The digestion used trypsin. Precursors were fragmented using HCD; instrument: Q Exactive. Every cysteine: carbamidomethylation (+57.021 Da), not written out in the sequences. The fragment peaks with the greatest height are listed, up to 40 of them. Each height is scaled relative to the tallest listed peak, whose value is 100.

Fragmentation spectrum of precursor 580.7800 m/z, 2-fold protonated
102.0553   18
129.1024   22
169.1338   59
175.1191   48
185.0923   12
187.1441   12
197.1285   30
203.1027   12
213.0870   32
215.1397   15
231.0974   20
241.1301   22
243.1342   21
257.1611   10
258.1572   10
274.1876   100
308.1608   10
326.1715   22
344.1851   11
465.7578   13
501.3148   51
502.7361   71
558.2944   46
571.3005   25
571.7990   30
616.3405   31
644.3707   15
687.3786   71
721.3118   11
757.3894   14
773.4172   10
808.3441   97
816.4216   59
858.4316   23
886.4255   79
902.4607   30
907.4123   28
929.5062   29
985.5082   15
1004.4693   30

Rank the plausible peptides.
GVPVSNEDSTR
How sure: 0.99

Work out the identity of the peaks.
- 102.0553: E immonium
- 129.1024: a_2
- 175.1191: y_1
- 258.1572: y_2-H2O
- 502.7361: y_9²⁺
- 721.3118: y_6
- 808.3441: y_7
- 907.4123: y_8
- 1004.4693: y_9